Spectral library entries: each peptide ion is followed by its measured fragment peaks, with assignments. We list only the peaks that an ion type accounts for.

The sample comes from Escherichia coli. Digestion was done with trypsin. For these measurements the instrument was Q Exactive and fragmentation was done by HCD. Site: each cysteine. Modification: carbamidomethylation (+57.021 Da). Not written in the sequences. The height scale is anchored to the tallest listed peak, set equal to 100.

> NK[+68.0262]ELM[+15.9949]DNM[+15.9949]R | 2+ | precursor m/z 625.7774
175.119  25 <y1>
294.146  19 <b2-NH3>
311.171  100 <b2>
372.199  16 <y3-CH4SO>
436.200  25 <y3>
440.214  35 <b3>
487.225  10 <y4-CH4SO>
551.225  20 <y4>
634.264  29 <y5-CH4SO>
698.257  24 <y5>
747.345  41 <y6-CH4SO>
811.341  30 <y6>
876.389  73 <y7-CH4SO>
922.371  12 <y7-H2O>
940.388  41 <y7>
Certainty: very strong

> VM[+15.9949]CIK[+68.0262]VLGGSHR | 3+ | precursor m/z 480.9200
110.072  11 <imm H>
175.119  29 <y1>
247.111  11 <b2>
358.676  10 <b5++>
407.142  16 <b3>
456.230  14 <y4>
470.244  11 <internal CIK[+68.0262]>
513.253  100 <y5>
520.225  18 <b4>
626.338  57 <y6>
716.347  11 <b5>
725.405  22 <y7>
Certainty: very strong

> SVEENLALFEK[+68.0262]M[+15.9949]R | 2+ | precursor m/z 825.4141
102.055  17 <imm E>
120.081  46 <imm F>
159.113  96 <a2>
175.119  43 <y1>
187.108  85 <b2>
228.134  16 <internal NL>
229.119  17 <internal VE>
241.081  21 <internal EE-H2O>
259.092  30 <internal EE>
316.150  27 <b3>
355.124  34 <internal EEN-H2O>
373.135  30 <internal EEN>
454.280  17 <y3-CH4SO>
518.275  23 <y3>
542.208  17 <b5-NH3>
583.320  29 <y4-CH4SO>
647.319  34 <y4>
672.322  18 <b6>
730.388  62 <y5-CH4SO>
794.388  67 <y5>
843.474  75 <y6-CH4SO>
907.471  68 <y6>
914.510  100 <y7-CH4SO>
978.507  66 <y7>
1027.594  23 <y8-CH4SO>
1091.591  17 <y8>
1141.642  23 <y9-CH4SO>
1205.641  16 <y9>
1270.680  16 <y10-CH4SO>
Certainty: very strong

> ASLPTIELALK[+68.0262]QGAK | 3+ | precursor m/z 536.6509
102.055  30 <imm E>
129.102  26 <y1-H2O>
130.086  19 <y1-NH3>
131.081  22 <a2>
147.113  30 <y1>
159.076  26 <b2>
254.150  32 <b3-H2O>
275.171  48 <y3>
294.181  39 <internal LPT-H2O>
312.192  19 <internal LPT>
386.204  41 <y4-NH3>
403.230  53 <y4>
441.235  55 <internal PTIE>
554.322  25 <internal PTIEL>
599.352  100 <y5>
625.358  17 <internal PTIELA>
694.373  20 <b7-H2O>
712.437  90 <y6>
783.473  89 <y7>
896.557  39 <y8>
1025.594  24 <y9>
1138.688  18 <y10>
Certainty: very strong